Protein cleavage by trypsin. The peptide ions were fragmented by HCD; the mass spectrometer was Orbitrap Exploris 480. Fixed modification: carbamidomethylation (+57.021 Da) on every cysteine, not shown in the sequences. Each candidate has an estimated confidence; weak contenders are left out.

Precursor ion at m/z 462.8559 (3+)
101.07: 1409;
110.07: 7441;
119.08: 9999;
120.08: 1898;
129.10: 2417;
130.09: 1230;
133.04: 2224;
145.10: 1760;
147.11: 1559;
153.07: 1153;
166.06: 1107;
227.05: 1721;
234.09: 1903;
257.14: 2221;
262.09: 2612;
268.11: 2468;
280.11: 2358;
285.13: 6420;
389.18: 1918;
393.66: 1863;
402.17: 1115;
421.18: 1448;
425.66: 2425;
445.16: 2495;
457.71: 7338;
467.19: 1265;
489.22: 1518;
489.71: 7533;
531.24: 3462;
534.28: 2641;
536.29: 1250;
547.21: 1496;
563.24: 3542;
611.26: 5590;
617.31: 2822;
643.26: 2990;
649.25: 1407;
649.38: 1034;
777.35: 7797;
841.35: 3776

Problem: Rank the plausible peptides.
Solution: TCFHCM[+15.9949]ACRK
Confidence in the match: secure
Alternative assignments: nothing close

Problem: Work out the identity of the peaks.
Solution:
147.11: y1
534.28: y4
841.35: y6
421.18: y6^2
489.71: y7^2
563.24: y8^2
643.26: y9^2
262.09: b2
129.10: y1-H2O
130.09: y1-NH3
777.35: y6-CH4SO
389.18: y6-CH4SO^2
457.71: y7-CH4SO^2
531.24: y8-CH4SO^2
611.26: y9-CH4SO^2
234.09: a2
445.16: CFH internal
110.07: imm H
120.08: imm F
133.04: imm C(cam)